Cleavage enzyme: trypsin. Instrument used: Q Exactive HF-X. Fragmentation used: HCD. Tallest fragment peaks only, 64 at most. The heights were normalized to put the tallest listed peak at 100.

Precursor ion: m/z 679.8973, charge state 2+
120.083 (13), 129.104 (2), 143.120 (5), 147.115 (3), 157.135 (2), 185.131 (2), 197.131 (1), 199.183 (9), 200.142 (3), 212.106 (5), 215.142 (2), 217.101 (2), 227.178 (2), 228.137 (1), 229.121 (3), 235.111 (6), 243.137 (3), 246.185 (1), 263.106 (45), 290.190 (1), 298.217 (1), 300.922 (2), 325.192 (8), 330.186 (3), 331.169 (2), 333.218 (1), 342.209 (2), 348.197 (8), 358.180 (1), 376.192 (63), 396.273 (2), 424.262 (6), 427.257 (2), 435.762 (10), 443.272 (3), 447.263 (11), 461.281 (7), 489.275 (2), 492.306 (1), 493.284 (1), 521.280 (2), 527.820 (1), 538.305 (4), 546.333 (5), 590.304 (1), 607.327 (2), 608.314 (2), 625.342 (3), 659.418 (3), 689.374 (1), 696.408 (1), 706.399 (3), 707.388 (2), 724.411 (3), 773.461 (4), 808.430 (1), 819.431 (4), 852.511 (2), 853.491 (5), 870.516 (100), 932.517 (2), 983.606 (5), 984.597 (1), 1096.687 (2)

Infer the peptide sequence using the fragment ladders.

Taking the precursor at m/z 679.8973 with its charge of 2+, we get a neutral mass of 1357.780 Da.

In the y series, reading runs from the C-terminus and begins at water plus a proton (19.018):
y1 147.115: +128.097 = K
y2 246.185: +99.070 = V
y3 333.218: +87.033 = S
y4 447.263: +114.045 = N
y5 546.333: +99.070 = V
y6 659.418: +113.085 = L/I
y7 773.461: +114.043 = N
y8 870.516: +97.055 = P
y9 983.606: +113.090 = L/I
y10 1096.687: +113.081 = L/I
What remains between the final y ion and the whole peptide (MH+)? 262.10 = a gap that could be D + F, or M + M

The b-ion series, read from the N-terminus, with a start of 1.007 (one proton):
b2 263.106: +262.099 = a gap that could be D + F, or M + M
b3 376.192: +113.086 = L/I
b4 489.275: +113.083 = L/I

Combined: {262.099}LLPNLVNSVK. These steps give only the mass of each gap. L stands for leucine or isoleucine, which have the same mass.

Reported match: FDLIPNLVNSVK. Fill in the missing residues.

262.099 = FD (calculated 262.095)
Calculated mass 1357.761 Da; observed 1357.780 Da.

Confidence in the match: 99%
Explained peaks:
  120.083 imm. F
  129.104 y1-H2O
  147.115 y1
  199.183 LI-CO internal
  200.142 NL-CO internal
  212.106 PN internal
  227.178 LI internal
  228.137 NL internal
  229.121 DL internal
  235.111 a2
  246.185 y2
  263.106 b2
  325.192 IPN internal
  333.218 y3
  342.209 DLI internal
  348.197 a3
  358.180 b3-H2O
  376.192 b3
  424.262 PNLV internal
  435.762 y8++
  447.263 y4
  461.281 a4
  489.275 b4
  492.306 y9++
  538.305 PNLVN internal
  546.333 y5
  625.342 PNLVNS internal
  659.418 y6
  773.461 y7
  852.511 y8-H2O
  853.491 y8-NH3
  870.516 y8
  983.606 y9
  1096.687 y10